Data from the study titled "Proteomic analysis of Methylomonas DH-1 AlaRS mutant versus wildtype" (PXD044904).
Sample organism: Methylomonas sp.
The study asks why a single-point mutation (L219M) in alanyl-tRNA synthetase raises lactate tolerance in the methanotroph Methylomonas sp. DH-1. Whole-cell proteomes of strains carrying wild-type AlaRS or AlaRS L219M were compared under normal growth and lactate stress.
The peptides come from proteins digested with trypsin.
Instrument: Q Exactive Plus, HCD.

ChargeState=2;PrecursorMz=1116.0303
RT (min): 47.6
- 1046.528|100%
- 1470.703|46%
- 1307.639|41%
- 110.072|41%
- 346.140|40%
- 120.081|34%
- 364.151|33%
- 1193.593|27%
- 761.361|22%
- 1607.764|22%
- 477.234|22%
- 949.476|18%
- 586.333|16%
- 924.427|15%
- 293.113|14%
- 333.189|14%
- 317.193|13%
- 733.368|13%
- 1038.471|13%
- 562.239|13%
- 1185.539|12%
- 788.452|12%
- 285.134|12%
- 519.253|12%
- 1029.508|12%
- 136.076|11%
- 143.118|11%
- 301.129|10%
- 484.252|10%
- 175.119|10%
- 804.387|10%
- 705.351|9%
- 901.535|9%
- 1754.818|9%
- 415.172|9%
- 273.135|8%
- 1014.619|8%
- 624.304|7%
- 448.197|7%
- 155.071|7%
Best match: DTFLFHYNFPPFSVGETGR
Chance of being right: 0.99
Other contenders: none in contention
PTMs: none
Molecular formula: C106H143N25O29
Calculated monoisotopic mass: 2230.0484 Da
Share of listed intensity explained: 87%
Observed mass: 2230.046 Da
Order not shown by the fragments: D1-F3, P11-F12, S13-V14, G15-E16, T17-G18
Fragment annotation: y1+ +R 175.12; y3+ +TG 333.19; y5+ +GE 519.25; y7+ +SV 705.35; y9+ +PF 949.48; y10+ +P 1046.53; y11+ +F 1193.59; y12+ +N 1307.64; y13+ +Y 1470.70; y14+ +H 1607.76; y14++ 804.39; y15+ +F 1754.82; b3+ +DTF 364.15; b4+ +L 477.23; b5+ +F 624.30; b6+ +H 761.36; b7+ +Y 924.43; b8+ +N 1038.47; b9+ +F 1185.54; y10-NH3+ 1029.51; b3-H2O+ 346.14; a6+ 733.37; int HY-CO 273.14; int FH 285.13; int HY 301.13; int HYN 415.17; int FHY 448.20; int FHYN 562.24; H immonium 110.07; F immonium 120.08; Y immonium 136.08